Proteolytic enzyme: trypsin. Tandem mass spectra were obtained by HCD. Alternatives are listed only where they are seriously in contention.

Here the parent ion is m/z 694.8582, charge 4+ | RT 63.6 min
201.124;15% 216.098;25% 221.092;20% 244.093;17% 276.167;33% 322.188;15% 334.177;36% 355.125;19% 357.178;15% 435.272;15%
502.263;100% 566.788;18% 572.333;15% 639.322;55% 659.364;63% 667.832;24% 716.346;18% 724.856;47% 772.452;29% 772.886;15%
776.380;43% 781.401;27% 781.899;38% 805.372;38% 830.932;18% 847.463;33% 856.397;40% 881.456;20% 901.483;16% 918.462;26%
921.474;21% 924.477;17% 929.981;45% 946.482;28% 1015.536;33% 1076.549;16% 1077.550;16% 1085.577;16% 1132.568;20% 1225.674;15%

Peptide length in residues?
24 residues long.

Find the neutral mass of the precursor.
The calculation (m/z − 1.00728) × 4 returns 2775.404 Da.

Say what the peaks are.
502.26 is y4; 639.32 is y5; 724.86 is y12++; 929.98 is y16++; 776.38 is y6; 781.90 is y13++ isotope; 805.37 is b7; 334.18 is b3; 276.17 is y2; 946.48 is y8; 781.40 is y13++; 918.46 is b8; 216.10 is int NT; 667.83 is y11++; 921.47 is y16-NH3++; 881.46 is y15++; 1132.57 is y9; 221.09 is b2; 830.93 is y14++; 566.79 is y9++; 716.35 is y12-NH3++; 244.09 is int QD; 772.89 is y13-NH3++; 201.12 is int TV; 357.18 is int VEQ

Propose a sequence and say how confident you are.
YGLVEQDLPTVLNTTWGIHHPETR (99%)

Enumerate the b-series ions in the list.
b2, b3, b7 and b8.